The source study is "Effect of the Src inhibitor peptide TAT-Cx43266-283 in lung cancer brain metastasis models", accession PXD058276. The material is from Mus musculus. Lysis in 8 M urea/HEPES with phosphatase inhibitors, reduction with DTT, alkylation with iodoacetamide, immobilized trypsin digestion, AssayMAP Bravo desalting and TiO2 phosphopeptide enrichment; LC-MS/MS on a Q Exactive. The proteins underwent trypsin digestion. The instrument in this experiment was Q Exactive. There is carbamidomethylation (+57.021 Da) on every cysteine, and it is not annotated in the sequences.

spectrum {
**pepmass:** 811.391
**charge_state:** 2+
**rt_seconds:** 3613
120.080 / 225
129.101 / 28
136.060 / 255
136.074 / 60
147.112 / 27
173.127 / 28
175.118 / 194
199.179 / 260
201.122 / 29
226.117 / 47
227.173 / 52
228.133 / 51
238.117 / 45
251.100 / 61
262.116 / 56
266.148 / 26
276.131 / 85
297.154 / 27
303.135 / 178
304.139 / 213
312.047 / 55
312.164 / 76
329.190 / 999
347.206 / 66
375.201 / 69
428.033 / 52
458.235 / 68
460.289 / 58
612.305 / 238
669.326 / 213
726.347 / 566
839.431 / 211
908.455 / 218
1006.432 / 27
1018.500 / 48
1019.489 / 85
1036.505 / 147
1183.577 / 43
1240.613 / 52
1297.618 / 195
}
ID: LLGGFQS[Phospho]LGGPGEPGR
Match confidence: confident, 99%
Modifications: phosphorylation on S7 | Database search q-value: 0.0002 | Protein match: Ankyrin repeat domain 34A (Ankrd34a, B2RW11) | Residues: 480-495 | Protein's organism: Mus musculus | Measured neutral mass: 1620.767 Da | Order not shown by the fragments: G3-Q6, P11-G12, P14-G15
Explained peaks: 120.080 is F immonium; 175.118 is y1; 199.179 is a2; 227.173 is b2; 228.133 is internal LGG; 262.116 is internal GGF; 276.131 is internal FQ; 312.164 is y3-NH3; 329.190 is y3; 375.201 is internal LGGF; 458.235 is y4; 612.305 is y6; 669.326 is y7; 726.347 is y8; 839.431 is y9; 908.455 is y10-H3PO4; 1006.432 is y10; 1036.505 is y11-H3PO4; 1183.577 is y12-H3PO4; 1297.618 is y14-H3PO4